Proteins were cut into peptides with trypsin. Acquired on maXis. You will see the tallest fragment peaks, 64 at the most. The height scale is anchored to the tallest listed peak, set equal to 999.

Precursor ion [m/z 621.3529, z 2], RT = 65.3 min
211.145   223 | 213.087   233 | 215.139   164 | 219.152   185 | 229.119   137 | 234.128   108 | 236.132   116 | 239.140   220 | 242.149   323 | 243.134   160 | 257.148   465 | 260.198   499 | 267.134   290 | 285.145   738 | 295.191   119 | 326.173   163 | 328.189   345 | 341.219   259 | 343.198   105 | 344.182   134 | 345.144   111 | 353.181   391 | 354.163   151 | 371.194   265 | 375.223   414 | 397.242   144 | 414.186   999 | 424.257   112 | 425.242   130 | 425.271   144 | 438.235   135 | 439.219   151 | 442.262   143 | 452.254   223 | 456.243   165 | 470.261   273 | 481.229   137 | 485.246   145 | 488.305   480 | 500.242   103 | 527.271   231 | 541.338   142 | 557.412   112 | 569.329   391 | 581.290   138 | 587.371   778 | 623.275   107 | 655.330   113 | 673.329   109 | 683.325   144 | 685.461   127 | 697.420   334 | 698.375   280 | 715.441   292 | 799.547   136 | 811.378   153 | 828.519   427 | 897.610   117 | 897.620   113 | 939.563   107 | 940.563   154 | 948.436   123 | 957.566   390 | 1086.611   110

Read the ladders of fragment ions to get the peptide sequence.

The precursor appears at m/z 621.3529 with charge 2+; its neutral mass is 1240.691 Da.

The y ions, taken from the C-terminus, build up from water plus a proton (19.018):
y2 260.198: +241.180 = a gap that may be K + L/I (this step gives no order)
y3 375.223: +115.025 = D
y4 488.305: +113.082 = L/I
y5 587.371: +99.066 = V
y6 715.441: +128.070 = Q
y7 828.519: +113.078 = L/I
y8 957.566: +129.047 = E
y9 1086.611: +129.045 = E
Gap between the last y ion and the whole peptide (MH+): 155.09 = L/I with the terminal +42.01

b-ion series, N-terminus onward, starting at 1.007 (a proton):
b2 285.145: +284.138 = a gap that may be F + H (this step gives no order)
b3 414.186: +129.041 = E
b4 527.271: +113.085 = L/I
b5 655.330: +128.059 = Q

These steps get as far as [+42.0106]-LEELQVLD[gap 241.180], leaving the gaps open. L is written for L/I.

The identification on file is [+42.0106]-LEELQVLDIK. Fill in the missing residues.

IK accounts for the 241.180 gap (calc. 241.179).
Total: 1240.691 Da calculated, 1240.691 Da from the precursor.

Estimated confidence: fairly high
Marked peaks:
260.198 y2
375.223 y3
488.305 y4
587.371 y5
715.441 y6
828.519 y7
957.566 y8
1086.611 y9
285.145 b2
414.186 b3
527.271 b4
655.330 b5
697.420 y6-H2O
939.563 y8-H2O
267.134 b2-H2O
257.148 a2
215.139 internal EL-CO
229.119 internal LD
242.149 internal LQ
243.134 internal EL
328.189 internal VLD
341.219 internal LQV
353.181 internal ELQ-H2O
371.194 internal ELQ
456.243 internal QVLD
470.261 internal ELQV